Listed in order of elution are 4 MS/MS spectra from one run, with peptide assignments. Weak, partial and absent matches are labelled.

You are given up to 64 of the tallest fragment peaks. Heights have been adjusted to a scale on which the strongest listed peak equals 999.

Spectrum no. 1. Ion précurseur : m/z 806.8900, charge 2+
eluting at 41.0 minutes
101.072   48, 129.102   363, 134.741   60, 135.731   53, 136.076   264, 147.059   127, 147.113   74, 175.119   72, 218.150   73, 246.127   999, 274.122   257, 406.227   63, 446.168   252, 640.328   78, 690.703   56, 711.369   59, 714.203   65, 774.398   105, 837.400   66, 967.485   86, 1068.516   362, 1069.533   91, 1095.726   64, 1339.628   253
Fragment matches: y_1 (147.113), y_2 (218.150), y_4 (406.227), y_6 (640.328), y_7 (711.369), y_10 (967.485), y_11 (1068.516), y_14 (1339.628), b_2 (274.122), b_4 (446.168), y_1-H2O (129.102), a_1 (147.059), a_2 (246.127), Imm-Q (101.072), Imm-Y (136.076)
Best candidate: (carb)-MVGDVTGAQAYASTAK, probability 90%
Stretches of unproven order: M1-V2, G3-D4, G7-Q9, Y11-A12, S13-T14

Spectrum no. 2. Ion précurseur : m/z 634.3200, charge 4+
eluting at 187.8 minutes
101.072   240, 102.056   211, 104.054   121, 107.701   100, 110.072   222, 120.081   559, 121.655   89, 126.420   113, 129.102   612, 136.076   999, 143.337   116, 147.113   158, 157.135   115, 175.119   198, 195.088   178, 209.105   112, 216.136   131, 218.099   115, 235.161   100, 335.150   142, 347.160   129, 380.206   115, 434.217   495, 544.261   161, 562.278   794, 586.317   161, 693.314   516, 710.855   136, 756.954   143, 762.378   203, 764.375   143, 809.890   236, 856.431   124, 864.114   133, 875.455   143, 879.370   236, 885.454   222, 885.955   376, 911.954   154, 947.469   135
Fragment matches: y_1 (175.119), y_2 (335.150), y_3 (434.217), y_4 (562.278), y_5 (693.314), y_5(2+) (347.160), y_7 (879.370), y_13(2+) (809.890), b_6 (586.317), b_16(2+) (885.454), y_4-H2O (544.261), a_2 (101.072), Imm-E (102.056), Imm-M (104.054), b_16(2+)+i (885.955)
Best candidate: GASKEILSEVERNLQDAMQVC(cam)R selected as M+1, probability 90%
Stretches of unproven order: G1-I6, L7-E9, V10-Q15

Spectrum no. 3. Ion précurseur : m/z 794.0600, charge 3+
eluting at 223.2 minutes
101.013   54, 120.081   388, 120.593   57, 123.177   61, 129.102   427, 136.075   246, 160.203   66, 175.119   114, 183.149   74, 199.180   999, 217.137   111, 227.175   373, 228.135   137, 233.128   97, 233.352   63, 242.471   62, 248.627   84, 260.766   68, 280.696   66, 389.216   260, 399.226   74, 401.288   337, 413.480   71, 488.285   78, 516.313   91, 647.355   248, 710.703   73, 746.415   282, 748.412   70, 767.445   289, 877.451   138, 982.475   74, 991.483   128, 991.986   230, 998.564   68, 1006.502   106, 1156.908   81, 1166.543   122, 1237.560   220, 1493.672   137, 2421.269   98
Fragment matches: y_1 (175.119), y_3 (401.288), y_4 (516.313), y_5 (647.355), y_6 (746.415), y_7 (877.451), y_8 (1006.502), y_9 (1166.543), y_10 (1237.560), y_16(2+) (991.483), b_2 (227.175), b_4 (399.226), y_16-H2O(2+) (982.475), a_2 (199.180), int. VQ (228.135), int. PYK (389.216), int. PYKV (488.285), Imm-Y (136.075), y_16(2+)+i (991.986)
Best candidate: IIGDPYKVQQ(deam)AC(cam)EMVMDILR, probability 50%; or IIGDPYKVQ(deam)QAC(cam)EMVMDILR, probability 45%

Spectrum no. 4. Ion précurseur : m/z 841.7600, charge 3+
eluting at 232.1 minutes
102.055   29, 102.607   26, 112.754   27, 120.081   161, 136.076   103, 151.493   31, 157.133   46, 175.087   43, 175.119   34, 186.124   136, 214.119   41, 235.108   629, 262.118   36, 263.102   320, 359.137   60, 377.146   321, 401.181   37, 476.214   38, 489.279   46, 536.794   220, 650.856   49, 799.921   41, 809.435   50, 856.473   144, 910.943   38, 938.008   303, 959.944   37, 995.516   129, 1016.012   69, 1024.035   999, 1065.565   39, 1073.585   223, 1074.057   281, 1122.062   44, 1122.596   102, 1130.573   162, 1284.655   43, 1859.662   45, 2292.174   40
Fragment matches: y_1 (175.119), y_4 (489.279), y_9(2+) (536.794), y_11(2+) (650.856), y_14(2+) (799.921), y_15(2+) (856.473), y_16(2+) (938.008), y_17(2+) (995.516), y_18(2+) (1024.035), y_19(2+) (1073.585), y_20(2+) (1130.573), b_2 (263.102), b_3 (377.146), b_4 (476.214), b_3-H2O (359.137), b_20-H2O(2+) (1122.062), a_2 (235.108), int. NV-CO (186.124), int. NV (214.119), int. FN (262.118), Imm-E (102.055), Imm-F (120.081), Imm-Y (136.076)
Best candidate: DFNVGDYIQAVLDRNLAENISR selected as M+1, probability 90%
Stretches of unproven order: D1-F2, Q9-V11, L12-D13, R14-E18, N19-S21

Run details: Organism of origin: Homo sapiens. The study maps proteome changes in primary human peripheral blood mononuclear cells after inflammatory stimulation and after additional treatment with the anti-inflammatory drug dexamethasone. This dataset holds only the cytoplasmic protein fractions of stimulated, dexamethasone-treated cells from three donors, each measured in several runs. Experimental condition: material: peripheral blood mononuclear cells; treatment: inflammatory stimulation plus dexamethasone; extract: cytoplasmic proteins. Digest: trypsin. Acquired with HCD fragmentation.